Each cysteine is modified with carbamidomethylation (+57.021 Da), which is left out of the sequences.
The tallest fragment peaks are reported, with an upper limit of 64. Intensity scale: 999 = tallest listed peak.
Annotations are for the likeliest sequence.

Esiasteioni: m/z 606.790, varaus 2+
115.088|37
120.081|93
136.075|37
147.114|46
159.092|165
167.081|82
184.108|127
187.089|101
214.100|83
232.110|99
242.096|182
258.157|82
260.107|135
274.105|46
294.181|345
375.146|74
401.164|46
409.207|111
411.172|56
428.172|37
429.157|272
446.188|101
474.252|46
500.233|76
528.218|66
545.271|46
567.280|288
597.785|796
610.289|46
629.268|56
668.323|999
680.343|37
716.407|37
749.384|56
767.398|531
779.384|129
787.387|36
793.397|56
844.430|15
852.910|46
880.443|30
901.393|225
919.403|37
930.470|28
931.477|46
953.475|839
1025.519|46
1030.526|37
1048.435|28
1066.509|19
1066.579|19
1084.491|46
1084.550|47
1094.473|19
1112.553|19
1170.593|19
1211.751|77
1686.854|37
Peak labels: 147.114 y(1), 294.181 y(2), 409.207 y(3), 567.280 y(5), 668.323 y(6), 767.398 y(7), 953.475 y(8), 260.107 b(2), 446.188 b(3), 919.403 b(8), 749.384 y(7)-H2O, 1066.509 y(9)-H2O, 242.096 b(2)-H2O, 428.172 b(3)-H2O, 429.157 b(3)-NH3, 629.268 b(5)-NH3, 901.393 b(8)-H2O, 232.110 a(2), 597.785 p-H2O^2+, 274.105 internal SAD, 120.081 imm F, 159.092 imm W
Candidate: QMWVTSADFK (0.99)
Modifications: none
Molecular formula: C55H81N13O16S
Bond coverage: 7 of 9
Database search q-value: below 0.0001
Protein's organism: Sus scrofa

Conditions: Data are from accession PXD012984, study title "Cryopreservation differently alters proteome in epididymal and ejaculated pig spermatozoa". In terms of species, the sample is from Sus scrofa domesticus. Experimental condition: material: spermatozoa. For digestion, trypsin was used. Acquisition instrument: TripleTOF 5600.